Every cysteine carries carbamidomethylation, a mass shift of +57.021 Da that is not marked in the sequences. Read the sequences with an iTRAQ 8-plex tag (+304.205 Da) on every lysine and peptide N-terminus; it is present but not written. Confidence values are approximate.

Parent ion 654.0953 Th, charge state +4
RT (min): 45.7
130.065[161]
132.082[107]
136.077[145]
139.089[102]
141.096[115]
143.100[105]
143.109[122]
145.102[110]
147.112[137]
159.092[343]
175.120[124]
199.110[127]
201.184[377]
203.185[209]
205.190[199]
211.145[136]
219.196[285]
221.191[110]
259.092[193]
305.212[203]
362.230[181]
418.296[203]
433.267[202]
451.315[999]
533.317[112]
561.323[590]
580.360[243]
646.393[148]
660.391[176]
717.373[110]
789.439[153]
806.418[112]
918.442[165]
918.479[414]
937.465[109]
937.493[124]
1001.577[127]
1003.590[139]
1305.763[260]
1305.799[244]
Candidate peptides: {"GAQVEEIWSLEPENFEK": "99%"}
Mods: only the fixed ones
Elemental formula: C104[13C]14H181N27[15N]2O37
Calculated mass: 2612.3584 Da
Share of listed intensity explained: 45%
Bonds covered: 8 of 16
From protein: Ubiquitin carboxyl-terminal hydrolase (UCHL5, A0ABI7Y4R4)
Position in protein: 41-57
Precursor neutral mass: 2612.352 Da
Matched peaks: 159.092 = imm W, 259.092 = internal-EE, 305.212 = tag ion, 362.230 = b1, 433.267 = b2, 451.315 = y1, 561.323 = b3, 580.360 = y2, 660.391 = b4, 789.439 = b5, 918.479 = b6

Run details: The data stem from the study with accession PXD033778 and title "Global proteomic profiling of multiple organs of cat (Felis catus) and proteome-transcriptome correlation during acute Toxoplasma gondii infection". This sample is of Felis catus origin. The sample: time: 7 days post-infection. Peptides were produced with trypsin as the protease. These spectra were measured on TripleTOF 5600.